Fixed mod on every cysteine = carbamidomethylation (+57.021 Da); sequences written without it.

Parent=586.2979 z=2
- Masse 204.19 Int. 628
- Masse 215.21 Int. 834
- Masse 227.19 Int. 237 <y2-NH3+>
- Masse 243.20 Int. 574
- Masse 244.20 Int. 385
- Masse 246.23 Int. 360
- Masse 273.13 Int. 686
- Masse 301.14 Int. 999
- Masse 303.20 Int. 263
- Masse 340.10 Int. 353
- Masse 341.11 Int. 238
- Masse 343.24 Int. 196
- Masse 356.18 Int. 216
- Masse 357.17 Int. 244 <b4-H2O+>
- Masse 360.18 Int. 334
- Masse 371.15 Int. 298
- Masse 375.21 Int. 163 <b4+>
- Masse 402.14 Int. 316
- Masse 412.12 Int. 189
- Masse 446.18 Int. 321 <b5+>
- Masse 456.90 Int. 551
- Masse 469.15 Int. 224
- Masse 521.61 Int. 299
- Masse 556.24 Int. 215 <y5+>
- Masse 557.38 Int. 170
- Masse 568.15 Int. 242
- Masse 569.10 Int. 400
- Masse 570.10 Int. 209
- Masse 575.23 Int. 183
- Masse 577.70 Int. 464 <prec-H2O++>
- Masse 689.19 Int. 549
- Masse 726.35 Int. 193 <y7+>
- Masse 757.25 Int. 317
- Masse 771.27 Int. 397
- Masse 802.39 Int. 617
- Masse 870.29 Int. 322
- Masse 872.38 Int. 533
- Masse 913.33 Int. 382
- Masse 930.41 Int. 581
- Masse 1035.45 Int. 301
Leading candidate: DDSGAAVALQPK, medium
Measured neutral mass: 1170.581 Da

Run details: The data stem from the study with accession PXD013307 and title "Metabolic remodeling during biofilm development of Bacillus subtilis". The biological material was derived from Bacillus subtilis subsp. subtilis NCIB 3610 = ATCC 6051 = DSM 10. Sample details: strain: NCIB 3610; material: pellicle biofilm cells; time: 28 h. Digested with trypsin. The fragments were produced by HCD. Fragment m/z values are accurate only to about 0.5.